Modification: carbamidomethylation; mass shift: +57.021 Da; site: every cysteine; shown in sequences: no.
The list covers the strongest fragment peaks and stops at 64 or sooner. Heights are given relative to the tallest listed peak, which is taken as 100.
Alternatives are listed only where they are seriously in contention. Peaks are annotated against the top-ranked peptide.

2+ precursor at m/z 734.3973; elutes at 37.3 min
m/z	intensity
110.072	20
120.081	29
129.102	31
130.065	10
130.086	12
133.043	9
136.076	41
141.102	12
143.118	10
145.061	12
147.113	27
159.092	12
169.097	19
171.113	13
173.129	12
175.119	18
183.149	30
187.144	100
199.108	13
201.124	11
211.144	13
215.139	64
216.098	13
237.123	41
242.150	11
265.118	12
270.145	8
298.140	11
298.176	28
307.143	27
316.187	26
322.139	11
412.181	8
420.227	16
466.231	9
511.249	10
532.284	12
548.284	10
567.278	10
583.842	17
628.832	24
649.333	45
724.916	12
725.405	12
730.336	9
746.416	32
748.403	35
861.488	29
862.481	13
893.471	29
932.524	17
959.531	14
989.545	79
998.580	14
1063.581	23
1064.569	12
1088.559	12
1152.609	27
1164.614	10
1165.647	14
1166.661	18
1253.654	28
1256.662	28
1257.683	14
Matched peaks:
y1	147.113
y2	307.143
y3	420.227
y4	548.284
y5	649.333
y6	748.403
y7	861.488
y8	932.524
y9	989.545
y10	1152.609
y11	1253.654
b2	215.139
b3	316.187
y1-H2O	129.102
y1-NH3	130.086
b3-H2O	298.176
a2	187.144
int(VT-CO)	173.129
int(VT)	201.124
int(TY-CO)	237.123
int(QL)	242.150
int(TY)	265.118
int(TYG)	322.139
C(cam) immonium	133.043
Y immonium	136.076
Match: TLTYGALVTQLCK, probability 0.99
PTMs: only the fixed ones; Chemical formula: C65H110N16O20S; Backbone bonds with an ion: 11 of 12; Species: Homo sapiens; Neutral mass: 1466.780 Da

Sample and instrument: organism=Homo sapiens. Sample conditions: run type: fraction series; strain: Hep3B; material: cells; health: hepatocellular carcinoma; method: Q Exactive, data-dependent LC-MS/MS; fraction: fraction 14. Tandem mass spectra were obtained by HCD.